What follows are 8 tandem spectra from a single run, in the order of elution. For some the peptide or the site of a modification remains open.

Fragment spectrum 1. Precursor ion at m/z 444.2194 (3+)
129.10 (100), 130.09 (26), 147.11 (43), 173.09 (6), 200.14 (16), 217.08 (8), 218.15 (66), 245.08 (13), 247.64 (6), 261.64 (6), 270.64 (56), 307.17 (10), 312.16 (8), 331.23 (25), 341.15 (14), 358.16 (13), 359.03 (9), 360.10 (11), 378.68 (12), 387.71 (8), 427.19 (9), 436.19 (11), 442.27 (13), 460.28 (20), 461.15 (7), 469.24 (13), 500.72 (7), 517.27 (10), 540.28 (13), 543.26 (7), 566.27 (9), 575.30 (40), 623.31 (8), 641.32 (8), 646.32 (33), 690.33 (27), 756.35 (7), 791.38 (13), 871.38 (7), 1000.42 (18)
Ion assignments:
m/z 129.10: y1-18
m/z 130.09: y1-17
m/z 147.11: y1
m/z 200.14: b2
m/z 217.08: int. DT
m/z 218.15: y2
m/z 245.08: int. DE
m/z 261.64: b5-18^2
m/z 270.64: b5^2
m/z 312.16: b6-18^2
m/z 331.23: y3
m/z 341.15: int. KD(-18.01)D
m/z 358.16: int. DEI
m/z 360.10: int. DDE
m/z 378.68: b7^2
m/z 427.19: b8-18^2
m/z 436.19: b8^2
m/z 442.27: y4-18
m/z 460.28: y4
m/z 461.15: int. TDDE
m/z 469.24: int. KKD(-18.01)D
m/z 500.72: b9^2
m/z 540.28: b5
m/z 566.27: y10^2
m/z 575.30: y5
m/z 623.31: b6-18
m/z 641.32: b6
m/z 690.33: y6
m/z 756.35: b7
m/z 791.38: y7
m/z 871.38: b8
m/z 1000.42: b9
Plausible peptides: {"AKKD(-18.01)DTDDEIAK": 0.45, "AKKDD(-18.01)TDDEIAK": 0.45}
Same sequence; the site is what is uncertain.
Protein's organism: Homo sapiens

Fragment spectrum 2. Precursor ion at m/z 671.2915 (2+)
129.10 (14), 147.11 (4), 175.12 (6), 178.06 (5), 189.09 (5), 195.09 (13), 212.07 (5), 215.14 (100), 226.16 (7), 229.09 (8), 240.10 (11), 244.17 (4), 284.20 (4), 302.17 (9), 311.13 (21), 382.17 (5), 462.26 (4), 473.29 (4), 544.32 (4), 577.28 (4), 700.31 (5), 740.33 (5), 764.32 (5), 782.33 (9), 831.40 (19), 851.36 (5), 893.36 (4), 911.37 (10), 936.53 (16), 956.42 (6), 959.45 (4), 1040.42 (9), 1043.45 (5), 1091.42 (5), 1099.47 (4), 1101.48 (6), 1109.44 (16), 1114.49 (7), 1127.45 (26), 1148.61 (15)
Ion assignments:
m/z 215.14: y2
m/z 226.16: int. PK
m/z 302.17: y3
m/z 700.31: int. PKEEES
m/z 764.32: b8-18
m/z 782.33: b8
m/z 893.36: b9-18
m/z 911.37: b9
m/z 1040.42: b10
m/z 1109.44: b11-18
m/z 1127.45: b11
Plausible peptides: {"D(-18.01)TDGGPKEEESPV": 0.15, "DTD(-18.01)GGPKEEESPV": 0.15, "DT(-18.01)DGGPKEEESPV": 0.05}
Same sequence; the site is what is uncertain.

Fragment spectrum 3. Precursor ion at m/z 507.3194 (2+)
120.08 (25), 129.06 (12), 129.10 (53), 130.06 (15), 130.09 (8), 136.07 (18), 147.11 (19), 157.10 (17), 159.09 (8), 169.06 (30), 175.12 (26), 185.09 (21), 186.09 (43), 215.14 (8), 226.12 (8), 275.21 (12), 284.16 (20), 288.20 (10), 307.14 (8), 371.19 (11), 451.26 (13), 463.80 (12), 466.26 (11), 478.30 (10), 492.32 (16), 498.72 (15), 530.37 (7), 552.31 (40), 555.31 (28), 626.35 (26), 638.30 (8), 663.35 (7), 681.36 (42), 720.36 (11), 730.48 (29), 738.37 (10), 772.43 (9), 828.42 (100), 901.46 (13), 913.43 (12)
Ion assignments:
m/z 129.10: y1-18
m/z 130.09: y1-17
m/z 147.11: y1
m/z 275.21: y2
m/z 371.19: b3
m/z 555.31: b5
m/z 626.35: b6
Plausible peptides: {"QELALALKK": 0.70}

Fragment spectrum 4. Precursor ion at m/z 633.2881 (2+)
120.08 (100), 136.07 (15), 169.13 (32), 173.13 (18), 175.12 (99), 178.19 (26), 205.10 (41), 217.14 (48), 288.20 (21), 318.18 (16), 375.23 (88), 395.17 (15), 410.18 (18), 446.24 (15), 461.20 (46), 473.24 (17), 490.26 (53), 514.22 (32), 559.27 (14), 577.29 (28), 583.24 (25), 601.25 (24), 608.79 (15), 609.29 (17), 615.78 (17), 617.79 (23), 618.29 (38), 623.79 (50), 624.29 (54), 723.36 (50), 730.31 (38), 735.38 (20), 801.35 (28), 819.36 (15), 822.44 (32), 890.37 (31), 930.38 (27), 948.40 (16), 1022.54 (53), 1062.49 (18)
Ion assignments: none
Plausible peptides: unassigned

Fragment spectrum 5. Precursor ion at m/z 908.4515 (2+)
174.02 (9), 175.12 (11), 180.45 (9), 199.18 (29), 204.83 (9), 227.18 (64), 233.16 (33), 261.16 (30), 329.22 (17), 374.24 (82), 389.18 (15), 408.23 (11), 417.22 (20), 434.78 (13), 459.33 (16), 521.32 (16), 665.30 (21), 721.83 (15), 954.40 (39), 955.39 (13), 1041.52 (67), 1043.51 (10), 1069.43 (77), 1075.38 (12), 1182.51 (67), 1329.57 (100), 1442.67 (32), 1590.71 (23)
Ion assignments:
m/z 175.12: y1
m/z 199.18: a2
m/z 227.18: b2
m/z 233.16: int. LF-28
m/z 261.16: int. LF
m/z 374.24: b3
m/z 408.23: int. FIF
m/z 417.22: y3
m/z 665.30: y11^2
m/z 954.40: y8
m/z 1069.43: y9
m/z 1182.51: y10
m/z 1329.57: y11
m/z 1442.67: y12
Plausible peptides: {"ILFIFIDSDHTD(-18.01)NQR": 0.35, "ILFIFIDSD(-18.01)HTDNQR": 0.30, "ILFIFIDSDHT(-18.01)DNQR": 0.15, "ILFIFIDS(-18.01)DHTDNQR": 0.10}
Same sequence; the site is what is uncertain.
Protein's organism: Homo sapiens

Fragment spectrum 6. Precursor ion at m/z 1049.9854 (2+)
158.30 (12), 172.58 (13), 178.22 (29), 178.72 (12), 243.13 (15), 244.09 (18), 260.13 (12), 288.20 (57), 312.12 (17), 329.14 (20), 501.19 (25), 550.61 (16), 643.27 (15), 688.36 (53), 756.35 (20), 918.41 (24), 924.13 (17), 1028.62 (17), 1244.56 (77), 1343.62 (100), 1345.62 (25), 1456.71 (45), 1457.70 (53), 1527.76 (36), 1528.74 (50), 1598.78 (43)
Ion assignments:
m/z 244.09: b2
m/z 288.20: y2
m/z 329.14: int. QEA
m/z 501.19: b4
m/z 643.27: b6
m/z 688.36: y6
m/z 756.35: b7
m/z 1244.56: y11
m/z 1343.62: y12
m/z 1456.71: y13
m/z 1457.70: y13+i
m/z 1527.76: y14
m/z 1598.78: y15
Plausible peptides: {"DQQEAALVD(-18.01)MVNDGVEDLR": 0.20, "DQQEAALVDMVND(-18.01)GVEDLR": 0.20}
Same sequence; the site is what is uncertain.

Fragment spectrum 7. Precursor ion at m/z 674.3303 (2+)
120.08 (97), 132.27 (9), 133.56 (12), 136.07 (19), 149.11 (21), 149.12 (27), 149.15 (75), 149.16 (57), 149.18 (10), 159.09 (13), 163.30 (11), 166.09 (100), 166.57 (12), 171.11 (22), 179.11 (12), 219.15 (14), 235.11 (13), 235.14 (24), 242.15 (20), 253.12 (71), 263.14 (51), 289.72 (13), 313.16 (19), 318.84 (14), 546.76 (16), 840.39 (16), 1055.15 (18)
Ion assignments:
m/z 120.08: imm. F
m/z 136.07: imm. Y
m/z 166.09: y1
m/z 171.11: b2
m/z 235.11: y2-18
m/z 242.15: b3
m/z 253.12: y2
m/z 840.39: b9
Plausible peptides: {"IGAFSYGSGLAASF": 0.90}
Protein's organism: Homo sapiens
Specificity: one end was not made by the enzyme

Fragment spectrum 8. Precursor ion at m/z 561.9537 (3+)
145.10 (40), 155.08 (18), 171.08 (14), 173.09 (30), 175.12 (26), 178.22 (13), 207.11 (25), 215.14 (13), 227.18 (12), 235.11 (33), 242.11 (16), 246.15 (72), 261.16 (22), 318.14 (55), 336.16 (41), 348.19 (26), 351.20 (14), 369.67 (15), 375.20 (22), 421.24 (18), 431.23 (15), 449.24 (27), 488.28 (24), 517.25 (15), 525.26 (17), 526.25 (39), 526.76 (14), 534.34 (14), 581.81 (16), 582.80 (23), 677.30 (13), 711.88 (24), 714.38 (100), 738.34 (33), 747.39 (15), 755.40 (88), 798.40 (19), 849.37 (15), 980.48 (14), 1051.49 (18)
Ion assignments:
m/z 145.10: a2
m/z 155.08: b2-18
m/z 173.09: b2
m/z 175.12: y1
m/z 207.11: int. SF-28
m/z 227.18: int. LL
m/z 235.11: int. SF
m/z 242.11: b3-18
m/z 246.15: y2
m/z 261.16: int. FL
m/z 318.14: int. TSF-18
m/z 336.16: int. TSF
m/z 348.19: int. SFL
m/z 369.67: y6^2
m/z 375.20: y3
m/z 449.24: int. TSFL
m/z 488.28: y4
m/z 517.25: y9-18^2
m/z 526.25: y9^2
m/z 582.80: y10^2
m/z 738.34: y6
m/z 798.40: y14-17^2
m/z 849.37: y7-18
m/z 1051.49: y9
Plausible peptides: {"ATSFLLALEPELEAR + an aluminium ion in place of three protons (+23.958 Da) (site open)": 0.90}
Protein's organism: Homo sapiens

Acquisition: Sample from Homo sapiens. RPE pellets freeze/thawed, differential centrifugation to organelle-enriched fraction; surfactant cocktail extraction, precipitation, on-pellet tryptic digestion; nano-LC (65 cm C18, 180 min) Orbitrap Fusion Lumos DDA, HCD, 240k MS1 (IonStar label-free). Sample conditions: material: retinal pigment epithelium, organelle-enriched fraction; clinical group: early AMD (Minnesota Grading System stage 2). Protease: trypsin. What were the spectra measured on? Orbitrap Fusion Lumos.